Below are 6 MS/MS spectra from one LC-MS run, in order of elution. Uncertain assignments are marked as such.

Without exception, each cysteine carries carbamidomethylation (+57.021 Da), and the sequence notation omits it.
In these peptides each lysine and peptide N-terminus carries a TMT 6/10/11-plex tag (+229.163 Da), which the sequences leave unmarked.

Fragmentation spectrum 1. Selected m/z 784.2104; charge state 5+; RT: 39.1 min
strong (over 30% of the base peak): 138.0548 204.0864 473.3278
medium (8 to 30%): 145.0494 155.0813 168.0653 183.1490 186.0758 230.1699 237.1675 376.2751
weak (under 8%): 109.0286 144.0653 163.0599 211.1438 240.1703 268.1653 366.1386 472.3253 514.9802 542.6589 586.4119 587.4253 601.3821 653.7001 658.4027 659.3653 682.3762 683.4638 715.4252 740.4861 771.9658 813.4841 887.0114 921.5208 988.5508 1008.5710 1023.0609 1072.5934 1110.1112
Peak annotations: no ion series assigned
Candidate: unassigned

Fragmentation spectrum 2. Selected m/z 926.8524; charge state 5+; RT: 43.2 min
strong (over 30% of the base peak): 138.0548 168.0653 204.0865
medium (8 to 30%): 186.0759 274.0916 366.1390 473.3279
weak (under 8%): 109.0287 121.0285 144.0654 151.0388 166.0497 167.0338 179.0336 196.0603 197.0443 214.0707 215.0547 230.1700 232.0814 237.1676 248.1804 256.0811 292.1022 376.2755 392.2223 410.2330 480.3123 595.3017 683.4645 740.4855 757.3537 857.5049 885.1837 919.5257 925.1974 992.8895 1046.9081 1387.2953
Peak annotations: no ion series assigned
Candidate: unknown

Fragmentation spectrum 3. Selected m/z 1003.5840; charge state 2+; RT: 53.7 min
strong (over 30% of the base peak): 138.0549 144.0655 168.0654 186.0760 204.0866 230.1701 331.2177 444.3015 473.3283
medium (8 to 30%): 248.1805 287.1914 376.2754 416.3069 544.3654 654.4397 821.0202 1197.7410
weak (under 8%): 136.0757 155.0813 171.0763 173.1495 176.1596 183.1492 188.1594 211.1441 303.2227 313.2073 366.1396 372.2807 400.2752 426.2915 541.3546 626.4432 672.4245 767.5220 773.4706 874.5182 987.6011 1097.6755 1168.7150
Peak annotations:
376.2754,y1 +K
473.3283,y2 +P
544.3654,y3 +A
672.4245,y4 +Q
773.4706,y5 +T
874.5182,y6 +T
987.6011,y7 +L
1197.7410,y9 +PI
331.2177,b1 +T
444.3015,b2 +L
541.3546,b3 +P
654.4397,b4 +I
767.5220,b5 +L
1097.6755,b8 +TTQ
1168.7150,b9 +A
426.2915,b2-H2O
303.2227,a1
416.3069,a2
626.4432,a4
138.0549,HexNAc fragment
144.0655,HexNAc fragment
168.0654,HexNAc-2H2O
186.0760,HexNAc-H2O
204.0866,HexNAc
366.1396,HexHexNAc
821.0202,Y0^2
183.1492,int. LP-CO
211.1441,int. LP
230.1701,cleaved tag
Candidate: TLPILTTQAPK plus O-linked sugar of composition HexNAc1Hex1 (+365.132 Da), site not determined, high

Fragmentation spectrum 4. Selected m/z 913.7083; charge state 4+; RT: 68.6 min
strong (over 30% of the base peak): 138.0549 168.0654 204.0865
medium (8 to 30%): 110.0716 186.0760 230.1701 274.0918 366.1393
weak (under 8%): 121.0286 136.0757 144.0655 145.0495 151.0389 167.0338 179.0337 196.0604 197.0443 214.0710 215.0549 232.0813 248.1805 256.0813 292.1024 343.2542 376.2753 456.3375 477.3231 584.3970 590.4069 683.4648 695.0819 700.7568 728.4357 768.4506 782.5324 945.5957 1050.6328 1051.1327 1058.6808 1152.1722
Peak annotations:
376.2753,y1 +K
477.3231,y2 +T
590.4069,y3 +I
343.2542,b1 +L
456.3375,b2 +L
584.3970,b3 +Q
683.4648,b4 +V
782.5324,b5 +V
945.5957,b6 +Y
1058.6808,b7 +L
138.0549,HexNAc fragment
144.0655,HexNAc fragment
168.0654,HexNAc-2H2O
186.0760,HexNAc-H2O
204.0865,HexNAc
366.1393,HexHexNAc
700.7568,Y0^3
768.4506,Y1^3
1050.6328,Y0^2
1152.1722,Y1^2
110.0716,imm(H)
136.0757,imm(Y)
230.1701,cleaved tag
1051.1327,Y0^2+i
Candidate: LLQVVYLHSNNITK, glycosylated (about 1550 Da of glycan, composition uncertain), taking the precursor as the M+2 isotope peak, high

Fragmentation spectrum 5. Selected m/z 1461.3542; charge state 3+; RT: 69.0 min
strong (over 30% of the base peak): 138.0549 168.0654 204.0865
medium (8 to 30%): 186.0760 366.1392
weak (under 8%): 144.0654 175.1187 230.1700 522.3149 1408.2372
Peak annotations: no ion series assigned
Candidate: no reliable match

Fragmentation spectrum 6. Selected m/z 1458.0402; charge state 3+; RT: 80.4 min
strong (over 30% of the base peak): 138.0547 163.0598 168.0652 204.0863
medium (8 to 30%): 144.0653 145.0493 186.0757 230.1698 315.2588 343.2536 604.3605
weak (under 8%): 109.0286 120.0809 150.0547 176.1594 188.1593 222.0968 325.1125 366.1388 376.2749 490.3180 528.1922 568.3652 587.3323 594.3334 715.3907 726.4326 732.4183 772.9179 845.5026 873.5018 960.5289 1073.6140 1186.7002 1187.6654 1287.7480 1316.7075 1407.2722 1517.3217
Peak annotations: no ion series assigned
Candidate: not identified

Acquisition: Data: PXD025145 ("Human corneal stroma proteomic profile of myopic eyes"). Biological source: Homo sapiens. Recorded for this sample: run type: fraction series; material: corneal stroma tissue (surgical lenticule); clinical group: myopia; tmt channels: low myopia (3 pools) and high myopia (3 pools); fraction: fraction 14. The digest was prepared with trypsin. How were the spectra acquired? On Q Exactive, using HCD.